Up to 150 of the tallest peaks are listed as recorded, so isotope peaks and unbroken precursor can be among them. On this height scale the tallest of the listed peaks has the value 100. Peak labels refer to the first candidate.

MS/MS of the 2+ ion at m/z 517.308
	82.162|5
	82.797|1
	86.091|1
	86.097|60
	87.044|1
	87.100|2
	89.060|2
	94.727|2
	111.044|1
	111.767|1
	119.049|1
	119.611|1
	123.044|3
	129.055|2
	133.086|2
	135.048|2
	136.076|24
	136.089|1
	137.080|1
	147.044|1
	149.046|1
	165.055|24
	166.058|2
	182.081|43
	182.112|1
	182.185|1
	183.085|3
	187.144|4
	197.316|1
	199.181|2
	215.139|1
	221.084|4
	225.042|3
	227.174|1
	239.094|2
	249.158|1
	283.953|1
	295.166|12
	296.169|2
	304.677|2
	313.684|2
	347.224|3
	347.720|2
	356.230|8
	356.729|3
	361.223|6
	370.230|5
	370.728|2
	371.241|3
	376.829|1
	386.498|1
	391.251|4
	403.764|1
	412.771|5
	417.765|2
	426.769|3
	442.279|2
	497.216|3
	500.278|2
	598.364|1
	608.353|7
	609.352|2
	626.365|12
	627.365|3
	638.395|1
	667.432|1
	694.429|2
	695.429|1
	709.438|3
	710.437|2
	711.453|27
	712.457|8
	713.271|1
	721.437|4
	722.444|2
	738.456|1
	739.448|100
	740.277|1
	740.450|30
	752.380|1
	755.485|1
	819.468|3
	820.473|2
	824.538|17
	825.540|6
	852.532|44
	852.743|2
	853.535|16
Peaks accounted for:
| m/z | ion |
|---|---|
| 182.081 | y1+ |
| 295.166 | y2+ |
| 819.468 | y7+ |
| 215.139 | b2+ |
| 371.241 | b3+ |
| 442.279 | b4+ |
| 626.365 | b6+ |
| 313.684 | b6++ |
| 739.448 | b7+ |
| 370.230 | b7++ |
| 852.532 | b8+ |
| 426.769 | b8++ |
| 608.353 | b6-H2O+ |
| 304.677 | b6-H2O++ |
| 721.437 | b7-H2O+ |
| 361.223 | b7-H2O++ |
| 417.765 | b8-H2O++ |
| 187.144 | a2+ |
| 598.364 | a6+ |
| 711.453 | a7+ |
| 824.538 | a8+ |
| 199.181 | internal LL-CO |
| 227.174 | internal LL |
| 86.097 | immonium L/I |
| 136.076 | immonium Y |
| 87.100 | immonium L/I isotope |
| 137.080 | immonium Y isotope |
| 183.085 | y1+ isotope |
| 296.169 | y2+ isotope |
| 370.728 | b7++ isotope |
| 609.352 | b6-H2O+ isotope |
| 627.365 | b6+ isotope |
| 712.457 | a7+ isotope |
| 722.444 | b7-H2O+ isotope |
| 740.450 | b7+ isotope |
| 820.473 | y7+ isotope |
| 825.540 | a8+ isotope |
| 853.535 | b8+ isotope |
Possible peptides:
1. TLRAPSLLY [99%]
Elemental formula: C48H80N12O13; Share of listed intensity explained: 80%; Backbone bonds with an ion: 6 of 8; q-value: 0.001; Species: Homo sapiens; Order not shown by the fragments: T1-L2, P5-S6

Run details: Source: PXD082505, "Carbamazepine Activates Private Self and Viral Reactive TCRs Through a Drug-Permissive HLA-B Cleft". Sample origin: Homo sapiens. No protease digestion was performed before the peptides were measured. How were the spectra acquired? On Orbitrap Fusion, using HCD.